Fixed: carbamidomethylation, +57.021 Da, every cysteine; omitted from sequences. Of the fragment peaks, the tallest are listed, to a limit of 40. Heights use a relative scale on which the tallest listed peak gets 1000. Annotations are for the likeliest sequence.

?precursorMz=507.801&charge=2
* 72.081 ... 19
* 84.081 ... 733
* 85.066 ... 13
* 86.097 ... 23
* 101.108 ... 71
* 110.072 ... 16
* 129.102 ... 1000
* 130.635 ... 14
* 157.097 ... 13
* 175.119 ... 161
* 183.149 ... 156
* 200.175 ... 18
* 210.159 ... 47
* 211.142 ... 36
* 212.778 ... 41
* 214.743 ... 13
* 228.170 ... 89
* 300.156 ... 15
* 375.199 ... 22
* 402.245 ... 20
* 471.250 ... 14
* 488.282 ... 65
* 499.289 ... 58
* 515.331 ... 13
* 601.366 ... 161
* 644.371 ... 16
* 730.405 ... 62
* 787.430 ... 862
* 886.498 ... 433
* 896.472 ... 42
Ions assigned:
m/z 72.081: Imm-V
m/z 84.081: Imm-K-17
m/z 86.097: Imm-L/I
m/z 101.108: a1
m/z 129.102: internal VG-28
m/z 157.097: internal VG
m/z 175.119: y1
m/z 200.175: a2
m/z 210.159: b2-18
m/z 211.142: b2-17
m/z 228.170: b2
m/z 300.156: internal GEL
m/z 375.199: y3
m/z 488.282: y4
m/z 499.289: p-17^2
m/z 601.366: y5
m/z 730.405: y6
m/z 787.430: y7
m/z 886.498: y8
Top candidate: KVGELLAER, probability 0.99
Explained intensity: 92%
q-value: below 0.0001
From protein: 50S ribosomal protein L18 (rplR, A0ACD4B450)
Neutral mass: 1013.587 Da
Order taken from the database: A7-E8

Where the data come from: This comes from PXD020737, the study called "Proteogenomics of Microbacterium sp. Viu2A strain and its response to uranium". The sample material stems from Microbacterium sp. Conditions of this sample: strain: Viu2A. Proteolytic enzyme: trypsin. Acquisition was done on Q Exactive HF.